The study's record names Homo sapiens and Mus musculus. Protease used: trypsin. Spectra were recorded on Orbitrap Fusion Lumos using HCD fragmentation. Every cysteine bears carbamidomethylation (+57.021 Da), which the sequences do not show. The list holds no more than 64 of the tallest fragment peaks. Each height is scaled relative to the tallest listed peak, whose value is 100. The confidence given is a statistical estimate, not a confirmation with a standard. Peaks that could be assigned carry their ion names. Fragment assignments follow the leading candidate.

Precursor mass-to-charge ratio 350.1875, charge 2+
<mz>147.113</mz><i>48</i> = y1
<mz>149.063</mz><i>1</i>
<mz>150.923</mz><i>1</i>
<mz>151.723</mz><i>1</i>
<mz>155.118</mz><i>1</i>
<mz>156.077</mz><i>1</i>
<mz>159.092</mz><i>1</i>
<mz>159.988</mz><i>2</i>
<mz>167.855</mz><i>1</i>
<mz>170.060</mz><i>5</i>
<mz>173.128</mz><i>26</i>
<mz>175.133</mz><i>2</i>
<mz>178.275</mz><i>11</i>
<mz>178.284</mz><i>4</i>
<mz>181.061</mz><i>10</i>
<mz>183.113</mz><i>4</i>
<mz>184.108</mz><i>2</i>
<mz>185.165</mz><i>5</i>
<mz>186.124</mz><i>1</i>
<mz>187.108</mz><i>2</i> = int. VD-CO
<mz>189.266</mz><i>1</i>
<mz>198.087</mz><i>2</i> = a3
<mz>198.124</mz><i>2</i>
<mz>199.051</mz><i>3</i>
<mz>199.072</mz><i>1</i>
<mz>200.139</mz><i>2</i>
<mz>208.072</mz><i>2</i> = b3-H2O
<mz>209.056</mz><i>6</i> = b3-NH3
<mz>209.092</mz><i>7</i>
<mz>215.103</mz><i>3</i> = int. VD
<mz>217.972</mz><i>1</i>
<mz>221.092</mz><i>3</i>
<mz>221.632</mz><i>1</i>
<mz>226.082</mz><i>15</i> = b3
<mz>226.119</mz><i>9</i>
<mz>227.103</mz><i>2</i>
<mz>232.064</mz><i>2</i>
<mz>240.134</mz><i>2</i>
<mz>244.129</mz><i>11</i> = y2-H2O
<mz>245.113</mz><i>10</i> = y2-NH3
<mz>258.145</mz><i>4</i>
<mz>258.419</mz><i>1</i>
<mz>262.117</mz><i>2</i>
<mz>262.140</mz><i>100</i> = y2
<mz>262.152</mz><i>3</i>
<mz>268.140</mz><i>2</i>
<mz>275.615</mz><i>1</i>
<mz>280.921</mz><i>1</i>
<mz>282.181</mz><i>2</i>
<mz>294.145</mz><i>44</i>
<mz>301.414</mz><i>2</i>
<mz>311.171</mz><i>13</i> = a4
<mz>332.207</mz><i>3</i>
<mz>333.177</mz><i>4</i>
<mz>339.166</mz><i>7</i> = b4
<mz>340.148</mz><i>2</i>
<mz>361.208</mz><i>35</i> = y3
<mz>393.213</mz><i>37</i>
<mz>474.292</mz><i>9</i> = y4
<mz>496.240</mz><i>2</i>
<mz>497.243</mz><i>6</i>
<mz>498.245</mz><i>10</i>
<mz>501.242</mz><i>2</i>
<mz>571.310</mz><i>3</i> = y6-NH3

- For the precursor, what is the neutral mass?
  Multiplying (m/z − 1.00728) by 2 gives a neutral mass of 698.360 Da.

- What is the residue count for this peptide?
  Peptide length = 7 residues.

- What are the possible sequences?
  [Gln->pyro-Glu]-QGGIVDK 0.95